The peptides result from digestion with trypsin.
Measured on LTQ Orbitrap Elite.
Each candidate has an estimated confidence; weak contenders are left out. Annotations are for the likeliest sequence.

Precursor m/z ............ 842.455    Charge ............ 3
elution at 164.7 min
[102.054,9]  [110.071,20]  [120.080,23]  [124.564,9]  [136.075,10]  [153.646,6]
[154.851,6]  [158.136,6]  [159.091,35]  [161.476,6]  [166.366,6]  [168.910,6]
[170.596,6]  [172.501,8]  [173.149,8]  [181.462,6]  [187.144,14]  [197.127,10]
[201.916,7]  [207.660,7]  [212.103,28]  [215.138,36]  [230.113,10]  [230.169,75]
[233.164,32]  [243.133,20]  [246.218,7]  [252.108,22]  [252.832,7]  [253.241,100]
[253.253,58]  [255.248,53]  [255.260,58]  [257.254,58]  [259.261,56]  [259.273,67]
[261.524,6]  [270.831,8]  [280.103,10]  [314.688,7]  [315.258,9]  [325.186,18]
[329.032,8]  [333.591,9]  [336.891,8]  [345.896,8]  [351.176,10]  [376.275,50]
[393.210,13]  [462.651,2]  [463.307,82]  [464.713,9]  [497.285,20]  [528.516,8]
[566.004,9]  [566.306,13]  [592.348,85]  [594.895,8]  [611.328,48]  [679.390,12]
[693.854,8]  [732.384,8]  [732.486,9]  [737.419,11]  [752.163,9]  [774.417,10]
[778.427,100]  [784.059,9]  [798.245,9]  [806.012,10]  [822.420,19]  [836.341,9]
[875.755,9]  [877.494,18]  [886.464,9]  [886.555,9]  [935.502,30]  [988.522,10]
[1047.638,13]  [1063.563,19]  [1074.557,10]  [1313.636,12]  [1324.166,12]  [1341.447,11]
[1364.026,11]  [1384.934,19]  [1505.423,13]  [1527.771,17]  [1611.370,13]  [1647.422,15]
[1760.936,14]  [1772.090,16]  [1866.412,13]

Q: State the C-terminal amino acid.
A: That is lysine (K).

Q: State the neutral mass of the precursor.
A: 2524.343 Da, from (m/z − 1.00728) × 3.

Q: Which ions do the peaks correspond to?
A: y1 +K(+229.16) 376.275; y2 +S 463.307; y3 +E 592.348; y4 +W 778.427; y5 +V 877.494; b4 497.285; b5 +N 611.328; b7 +PN 822.420; b8 +L 935.502; b9 +Q 1063.563; y6-H2O 988.522; y16-H2O^2 1074.557; a2 233.164; PNL internal 325.186; VHN internal 351.176; immonium E 102.054; immonium H 110.071; immonium F 120.080; immonium W 159.091; whole tag 230.169

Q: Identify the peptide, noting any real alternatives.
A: FLVHNPNLQTLELEVWESK(+229.16)
Match confidence: confident
Could also be: none